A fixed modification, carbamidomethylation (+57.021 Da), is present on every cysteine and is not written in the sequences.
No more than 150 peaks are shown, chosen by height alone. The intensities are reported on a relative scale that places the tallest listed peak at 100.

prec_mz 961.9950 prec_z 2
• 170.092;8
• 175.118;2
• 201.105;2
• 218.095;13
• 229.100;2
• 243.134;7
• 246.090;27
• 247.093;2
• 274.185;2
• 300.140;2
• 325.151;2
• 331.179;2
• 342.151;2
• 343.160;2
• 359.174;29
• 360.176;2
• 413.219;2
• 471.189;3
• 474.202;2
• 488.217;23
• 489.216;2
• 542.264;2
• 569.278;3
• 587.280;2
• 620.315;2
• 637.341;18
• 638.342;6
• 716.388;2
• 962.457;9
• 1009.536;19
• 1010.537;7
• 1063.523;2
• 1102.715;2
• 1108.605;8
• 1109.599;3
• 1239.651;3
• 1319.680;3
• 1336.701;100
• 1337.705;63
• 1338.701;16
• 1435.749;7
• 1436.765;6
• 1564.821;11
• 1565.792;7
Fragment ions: 175.12 (y1+), 274.19 (y2+), 637.34 (y5+), 1009.54 (y9+), 1108.61 (y10+), 1239.65 (y11+), 1336.70 (y12+), 1435.75 (y13+), 1564.82 (y14+), 246.09 (b2+), 359.17 (b3+), 488.22 (b4+), 587.28 (b5+), 620.32 (y5-NH3+), 1319.68 (y12-NH3+), 342.15 (b3-NH3+), 471.19 (b4-NH3+), 569.28 (b5-H2O+), 218.10 (a2+), 331.18 (a3+), 201.11 (PM-CO internal), 229.10 (PM internal), 243.13 (IE internal), 247.09 (b2+ isotope), 360.18 (b3+ isotope), 489.22 (b4+ isotope), 638.34 (y5+ isotope), 1010.54 (y9+ isotope), 1109.60 (y10+ isotope), 1337.71 (y12+ isotope), 1338.70 (y12+ 2nd isotope)
Interpretation: NMIEVPMVGTTIPHEVR - almost certain, 99%
Modified residues: none
Calculated monoisotopic mass: 1921.9754 Da
Share of listed intensity explained: 89%
Cleavages seen: 10 of 16
From protein: Small ribosomal subunit protein uS5 (rpsE, P59125)
Location: 69-85
Species: Streptococcus mutans

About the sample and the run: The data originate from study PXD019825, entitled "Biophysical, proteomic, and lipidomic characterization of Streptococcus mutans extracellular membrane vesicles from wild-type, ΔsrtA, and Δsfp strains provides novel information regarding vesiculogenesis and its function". The sample was sourced from Streptococcus mutans serotype C. Sample conditions: material: cytoplasmic membrane; medium: Terleckyj defined medium; genotype: srtA deletion. Proteins were proteolysed with trypsin. Instrument of acquisition: Q Exactive HF.